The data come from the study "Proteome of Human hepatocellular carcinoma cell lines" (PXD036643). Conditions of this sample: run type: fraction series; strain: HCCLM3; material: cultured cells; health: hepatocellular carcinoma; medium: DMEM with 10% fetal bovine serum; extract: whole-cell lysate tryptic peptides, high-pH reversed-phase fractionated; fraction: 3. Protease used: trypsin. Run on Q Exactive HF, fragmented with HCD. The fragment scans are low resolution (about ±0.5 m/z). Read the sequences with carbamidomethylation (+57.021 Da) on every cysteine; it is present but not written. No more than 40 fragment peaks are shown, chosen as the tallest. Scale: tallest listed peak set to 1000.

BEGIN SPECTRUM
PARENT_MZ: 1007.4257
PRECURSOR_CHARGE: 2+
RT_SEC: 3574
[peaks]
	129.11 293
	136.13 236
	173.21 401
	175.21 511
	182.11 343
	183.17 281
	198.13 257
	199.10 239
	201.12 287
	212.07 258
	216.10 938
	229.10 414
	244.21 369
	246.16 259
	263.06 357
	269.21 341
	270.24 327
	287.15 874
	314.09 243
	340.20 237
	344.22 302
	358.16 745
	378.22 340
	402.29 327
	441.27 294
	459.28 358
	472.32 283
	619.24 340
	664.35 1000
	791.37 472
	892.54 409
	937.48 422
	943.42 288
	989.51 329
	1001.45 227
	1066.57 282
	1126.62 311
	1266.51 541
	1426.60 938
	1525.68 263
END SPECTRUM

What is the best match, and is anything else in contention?
NTAAMVCSLENRDECLM
Estimated confidence: 0.99

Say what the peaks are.
198.13 [b_2-H2O]; 216.10 [b_2]; 246.16 [y_2-NH3]; 263.06 [y_2]; 269.21 [b_3-H2O]; 287.15 [b_3]; 340.20 [b_4-H2O]; 358.16 [b_4]; 472.32 [b_5-NH3]; 937.48 [y_7]; 1066.57 [y_8]; 1266.51 [y_10]; 1426.60 [y_11]; 1525.68 [y_12]

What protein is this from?
Ribonucleoside-diphosphate reductase large subunit (RRM1, P23921), residues 773 to 789.

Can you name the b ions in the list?
b2, b3 and b4.

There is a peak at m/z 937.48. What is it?
At m/z 937.48 the ion is y_7, which denotes the last 7 residues (NRDECLM), charge 1+.